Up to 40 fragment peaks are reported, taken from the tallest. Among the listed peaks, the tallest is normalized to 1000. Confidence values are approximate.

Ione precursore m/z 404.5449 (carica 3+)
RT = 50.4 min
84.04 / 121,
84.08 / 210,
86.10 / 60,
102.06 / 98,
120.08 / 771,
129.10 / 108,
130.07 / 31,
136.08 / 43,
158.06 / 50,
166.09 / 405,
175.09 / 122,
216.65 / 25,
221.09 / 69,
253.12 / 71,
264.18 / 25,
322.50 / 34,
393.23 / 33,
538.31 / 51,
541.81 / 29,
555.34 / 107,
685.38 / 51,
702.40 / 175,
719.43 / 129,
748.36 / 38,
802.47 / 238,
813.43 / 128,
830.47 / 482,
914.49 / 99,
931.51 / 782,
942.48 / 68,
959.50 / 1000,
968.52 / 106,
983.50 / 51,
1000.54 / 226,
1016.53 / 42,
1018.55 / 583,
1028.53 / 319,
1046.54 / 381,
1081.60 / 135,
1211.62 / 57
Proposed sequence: RLREFQESF
Chance of being right: 99%
Mods: none; Molecular formula: C54H82N16O16; Calculated monoisotopic mass: 1210.6095 Da; Precursor mass error: +2.8 ppm; Explained intensity: 79%; Backbone bonds with an ion: 5 of 8; Precursor neutral mass: 1210.613 Da; Stretches of unproven order: R1-E4
Identified fragments:
y1	166.09
y2	253.12
b4	555.34
b5	702.40
b6	830.47
b7	959.50
b8	1046.54
b4-NH3	538.31
b5-NH3	685.38
b6-NH3	813.43
b7-NH3	942.48
b8-H2O	1028.53
a6	802.47
a7	931.51
a8	1018.55
p	1211.62
imm. E-H2O	84.04
imm. L/I	86.10
imm. E	102.06
imm. F	120.08

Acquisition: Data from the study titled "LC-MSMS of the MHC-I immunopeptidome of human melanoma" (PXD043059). The analysed material came from Homo sapiens. The sample: extract: MHC class I immunoprecipitated peptides. No protease was used to prepare these peptides. Acquisition instrument: orbitrap.